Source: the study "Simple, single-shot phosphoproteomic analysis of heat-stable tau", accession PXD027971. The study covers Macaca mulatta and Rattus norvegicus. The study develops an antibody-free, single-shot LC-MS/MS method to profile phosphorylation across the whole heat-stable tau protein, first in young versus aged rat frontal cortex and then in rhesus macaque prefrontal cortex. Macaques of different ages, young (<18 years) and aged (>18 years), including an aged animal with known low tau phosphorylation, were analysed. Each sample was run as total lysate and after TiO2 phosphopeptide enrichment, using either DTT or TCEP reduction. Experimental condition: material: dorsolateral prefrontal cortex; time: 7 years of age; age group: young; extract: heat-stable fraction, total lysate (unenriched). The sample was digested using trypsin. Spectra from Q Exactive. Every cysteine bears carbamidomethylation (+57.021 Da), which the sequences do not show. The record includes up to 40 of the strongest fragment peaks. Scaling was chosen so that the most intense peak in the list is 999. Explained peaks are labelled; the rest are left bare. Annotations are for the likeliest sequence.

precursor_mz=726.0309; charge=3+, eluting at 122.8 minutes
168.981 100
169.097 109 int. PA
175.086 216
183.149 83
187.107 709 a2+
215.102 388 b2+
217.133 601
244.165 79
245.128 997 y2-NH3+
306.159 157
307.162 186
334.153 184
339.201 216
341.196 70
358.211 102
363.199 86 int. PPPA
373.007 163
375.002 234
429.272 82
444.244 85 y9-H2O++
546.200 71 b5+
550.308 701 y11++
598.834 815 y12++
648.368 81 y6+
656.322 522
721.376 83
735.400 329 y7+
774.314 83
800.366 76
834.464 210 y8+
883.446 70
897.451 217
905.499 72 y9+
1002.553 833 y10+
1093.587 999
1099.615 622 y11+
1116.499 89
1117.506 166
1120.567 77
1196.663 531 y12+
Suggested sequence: DVESDLASYPPPAVSSSLVSR (good, 90%)
Modified residues: none
Elemental formula: C94H150N24O35
Intensity explained: 58%
Backbone bonds with an ion: 9 of 20
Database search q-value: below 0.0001
Stretches of unproven order: D1-V2, E3-D5, L6-Y9, S16-R21